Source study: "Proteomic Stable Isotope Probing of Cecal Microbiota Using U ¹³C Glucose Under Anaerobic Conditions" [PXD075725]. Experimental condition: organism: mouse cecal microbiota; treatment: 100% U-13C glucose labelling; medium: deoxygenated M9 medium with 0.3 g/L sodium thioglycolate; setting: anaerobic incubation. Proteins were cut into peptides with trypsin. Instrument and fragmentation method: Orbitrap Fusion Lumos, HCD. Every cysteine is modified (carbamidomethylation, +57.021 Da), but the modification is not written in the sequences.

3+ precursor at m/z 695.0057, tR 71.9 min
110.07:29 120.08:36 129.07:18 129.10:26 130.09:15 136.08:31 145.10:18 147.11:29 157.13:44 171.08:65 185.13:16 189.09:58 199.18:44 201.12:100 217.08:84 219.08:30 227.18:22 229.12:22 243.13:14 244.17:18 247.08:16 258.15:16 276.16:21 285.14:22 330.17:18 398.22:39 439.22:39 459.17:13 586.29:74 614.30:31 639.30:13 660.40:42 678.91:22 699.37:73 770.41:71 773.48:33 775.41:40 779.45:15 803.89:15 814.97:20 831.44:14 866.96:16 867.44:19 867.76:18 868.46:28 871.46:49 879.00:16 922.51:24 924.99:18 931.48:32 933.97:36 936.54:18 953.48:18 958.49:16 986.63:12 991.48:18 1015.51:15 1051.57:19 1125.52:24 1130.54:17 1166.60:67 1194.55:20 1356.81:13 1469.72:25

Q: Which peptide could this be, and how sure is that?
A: TDLFHPLEDGSTALFYEK
How sure: confident, 99%

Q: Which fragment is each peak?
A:
| m/z | ion |
|---|---|
| 110.07 | imm. H |
| 120.08 | imm. F |
| 129.10 | y1-H2O |
| 130.09 | y1-NH3 |
| 136.08 | imm. Y |
| 147.11 | y1 |
| 157.13 | int(AL-CO) |
| 185.13 | int(AL) |
| 189.09 | a2 |
| 201.12 | int(DL-CO) |
| 217.08 | b2 |
| 229.12 | int(DL) |
| 243.13 | int(LE) |
| 258.15 | y2-H2O |
| 276.16 | y2 |
| 285.14 | y4-NH3(2+) |
| 330.17 | b3 |
| 398.22 | int(LFH) |
| 439.22 | y3 |
| 586.29 | y4 |
| 614.30 | b5 |
| 699.37 | y5 |
| 770.41 | y6 |
| 803.89 | y14(2+) |
| 871.46 | y7 |
| 933.97 | y16(2+) |
| 953.48 | b8 |
| 958.49 | y8 |
| 991.48 | y17(2+) |
| 1015.51 | y9 |
| 1125.52 | b10 |
| 1130.54 | y10 |
| 1194.55 | b11-H2O |
| 1469.72 | y13 |

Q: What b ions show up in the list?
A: b2, b3, b5, b8 and b10.

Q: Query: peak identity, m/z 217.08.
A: m/z 217.08 is assigned as b2, that is, the first 2 residues (TD), charge 1+.